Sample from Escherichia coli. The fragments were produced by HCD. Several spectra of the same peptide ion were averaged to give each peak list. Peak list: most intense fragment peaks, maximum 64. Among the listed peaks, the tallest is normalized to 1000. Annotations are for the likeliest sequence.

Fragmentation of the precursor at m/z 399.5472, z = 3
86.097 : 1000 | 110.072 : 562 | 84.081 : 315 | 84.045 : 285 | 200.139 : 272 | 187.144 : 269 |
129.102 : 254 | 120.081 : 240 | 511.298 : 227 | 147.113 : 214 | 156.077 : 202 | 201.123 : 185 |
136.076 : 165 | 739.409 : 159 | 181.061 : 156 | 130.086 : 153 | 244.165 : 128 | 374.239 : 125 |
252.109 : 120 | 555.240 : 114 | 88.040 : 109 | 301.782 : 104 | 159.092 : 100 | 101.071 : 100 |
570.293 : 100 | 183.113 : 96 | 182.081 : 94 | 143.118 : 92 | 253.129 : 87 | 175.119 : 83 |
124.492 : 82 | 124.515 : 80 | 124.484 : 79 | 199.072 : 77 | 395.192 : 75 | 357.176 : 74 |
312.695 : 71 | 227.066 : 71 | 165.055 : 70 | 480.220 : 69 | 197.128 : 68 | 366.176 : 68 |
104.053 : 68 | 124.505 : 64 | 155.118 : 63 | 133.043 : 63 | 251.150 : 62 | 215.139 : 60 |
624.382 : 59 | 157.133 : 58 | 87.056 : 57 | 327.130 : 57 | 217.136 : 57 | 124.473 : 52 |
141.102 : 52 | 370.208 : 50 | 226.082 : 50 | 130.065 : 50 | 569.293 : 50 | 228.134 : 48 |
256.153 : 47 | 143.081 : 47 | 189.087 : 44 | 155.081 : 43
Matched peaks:
| m/z | ion |
|---|---|
| 147.113 | y1 |
| 374.239 | y3 |
| 511.298 | y4 |
| 256.153 | y4++ |
| 624.382 | y5 |
| 312.695 | y5++ |
| 739.409 | y6 |
| 370.208 | y6++ |
| 129.102 | y1-H2O |
| 130.086 | y1-NH3 |
| 226.082 | b2-H2O |
| 227.066 | b2-NH3 |
| 327.130 | b3-H2O |
| 555.240 | b5-H2O |
| 101.071 | a1 |
| 366.176 | int DIH |
| 480.220 | int DIHN |
| 84.045 | immonium Q-NH3 |
| 84.081 | immonium K-NH3 |
| 86.097 | immonium L/I |
| 87.056 | immonium N |
| 88.040 | immonium D |
| 110.072 | immonium H |
Call: QDTIDIHNLK [almost certain, 99%]
PTMs: none
Formula: C51H85N15O18
Calculated mass: 1195.6197 Da
Intensity explained: 51%
Order taken from the database: Q1-I4, N8-L9